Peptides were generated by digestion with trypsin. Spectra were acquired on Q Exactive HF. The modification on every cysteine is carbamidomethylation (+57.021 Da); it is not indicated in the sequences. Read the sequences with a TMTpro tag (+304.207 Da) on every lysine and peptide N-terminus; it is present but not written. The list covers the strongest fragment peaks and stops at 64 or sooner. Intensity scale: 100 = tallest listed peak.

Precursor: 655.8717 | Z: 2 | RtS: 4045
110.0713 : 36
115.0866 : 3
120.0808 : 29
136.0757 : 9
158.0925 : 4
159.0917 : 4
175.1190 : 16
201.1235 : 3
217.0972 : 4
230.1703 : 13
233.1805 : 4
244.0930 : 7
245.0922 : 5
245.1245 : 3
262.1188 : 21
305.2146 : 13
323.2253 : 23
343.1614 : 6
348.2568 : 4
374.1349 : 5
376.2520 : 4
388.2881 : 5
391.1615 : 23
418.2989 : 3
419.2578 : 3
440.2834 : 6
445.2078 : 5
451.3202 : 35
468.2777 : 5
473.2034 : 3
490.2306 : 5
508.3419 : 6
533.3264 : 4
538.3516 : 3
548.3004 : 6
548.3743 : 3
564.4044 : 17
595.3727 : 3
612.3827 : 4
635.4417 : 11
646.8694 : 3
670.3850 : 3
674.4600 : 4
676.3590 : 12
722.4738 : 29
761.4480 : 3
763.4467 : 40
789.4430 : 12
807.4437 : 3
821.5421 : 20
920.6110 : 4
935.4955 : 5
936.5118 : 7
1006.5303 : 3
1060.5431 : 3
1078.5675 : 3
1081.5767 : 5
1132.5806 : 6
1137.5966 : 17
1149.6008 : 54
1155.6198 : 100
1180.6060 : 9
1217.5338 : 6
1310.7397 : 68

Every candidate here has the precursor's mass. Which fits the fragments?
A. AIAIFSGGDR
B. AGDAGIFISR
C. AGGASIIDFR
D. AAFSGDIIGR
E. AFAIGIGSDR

AGDAGIFISR, labeled B. b and y ions matched to peaks: 3 for A, 8 for B, 4 for C, 3 for D and 3 for E.

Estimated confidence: 99%
Explained peaks: 120.0808 is immonium F; 158.0925 is y1-NH3+; 175.1190 is y1+; 245.1245 is y2-NH3+; 305.2146 is intact tag; 348.2568 is a1+; 376.2520 is b1+; 548.3004 is b3+; 646.8694 is prec-H2O++; 676.3590 is b5+; 761.4480 is a6+; 763.4467 is y7+; 789.4430 is b6+; 935.4955 is y9+; 936.5118 is b7+; 1310.7397 is prec+